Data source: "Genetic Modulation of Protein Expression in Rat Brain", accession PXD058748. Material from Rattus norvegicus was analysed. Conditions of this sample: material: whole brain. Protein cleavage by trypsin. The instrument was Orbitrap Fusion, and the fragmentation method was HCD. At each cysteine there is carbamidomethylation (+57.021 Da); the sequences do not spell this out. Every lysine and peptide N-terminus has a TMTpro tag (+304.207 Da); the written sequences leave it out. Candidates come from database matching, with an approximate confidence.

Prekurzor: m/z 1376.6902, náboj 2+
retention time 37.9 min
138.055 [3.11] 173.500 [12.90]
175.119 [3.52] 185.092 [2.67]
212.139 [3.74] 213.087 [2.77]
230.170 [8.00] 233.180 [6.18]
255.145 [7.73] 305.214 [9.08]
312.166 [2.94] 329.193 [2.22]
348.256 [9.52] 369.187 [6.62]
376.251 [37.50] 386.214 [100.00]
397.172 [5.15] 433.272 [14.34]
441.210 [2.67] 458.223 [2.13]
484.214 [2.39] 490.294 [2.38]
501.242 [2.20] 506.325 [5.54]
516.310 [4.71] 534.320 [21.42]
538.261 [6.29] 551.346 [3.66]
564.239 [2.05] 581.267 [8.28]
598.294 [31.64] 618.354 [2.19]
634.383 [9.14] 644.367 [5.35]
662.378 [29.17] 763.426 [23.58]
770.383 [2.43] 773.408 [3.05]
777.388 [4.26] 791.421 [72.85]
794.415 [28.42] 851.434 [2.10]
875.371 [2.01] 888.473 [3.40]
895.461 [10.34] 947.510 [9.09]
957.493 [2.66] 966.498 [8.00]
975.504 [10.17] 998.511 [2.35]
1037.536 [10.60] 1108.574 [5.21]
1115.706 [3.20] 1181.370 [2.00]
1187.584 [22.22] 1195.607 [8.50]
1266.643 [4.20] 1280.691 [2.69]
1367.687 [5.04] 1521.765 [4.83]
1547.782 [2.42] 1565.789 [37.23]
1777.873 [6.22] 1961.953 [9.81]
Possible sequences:
1) AGTQEPSPDPTTASAAATPVPDGGPR | secure, 99%
Chemical formula: C110[13C]7H187N31[15N]2O43; Monoisotopic mass: 2751.3636 Da; Cleavages seen: 21 of 25; Observed mass: 2751.366 Da; Residues the ladder does not order: P8-D9, P10-T11, P19-V20, G24-P25
Assignments: y1 175.12; y3 329.19; y4 386.21; y5 501.24; y6 598.29; y8 794.42; y9 895.46; y10 966.50; y11 1037.54; y12 1108.57; y13 1195.61; y14 1266.64; y15 1367.69; y17 1565.79; y19 1777.87; y21 1961.95; b1 376.25; b2 433.27; b3 534.32; b4 662.38; b5 791.42; b6 888.47; b7 975.50; b9 1187.58; y2-NH3 255.15; y3-NH3 312.17; y4-NH3 369.19; y5-NH3 484.21; y6-NH3 581.27; y8-NH3 777.39; y17-H2O 1547.78; b3-H2O 516.31; b4-H2O 644.37; b5-H2O 773.41; b7-H2O 957.49; a1 348.26; a3 506.33; a4 634.38; a5 763.43; a7 947.51; internal-PS 185.09; internal-PD 213.09; internal-PSPD 397.17; internal-PTTAS 458.22; intact tag 305.21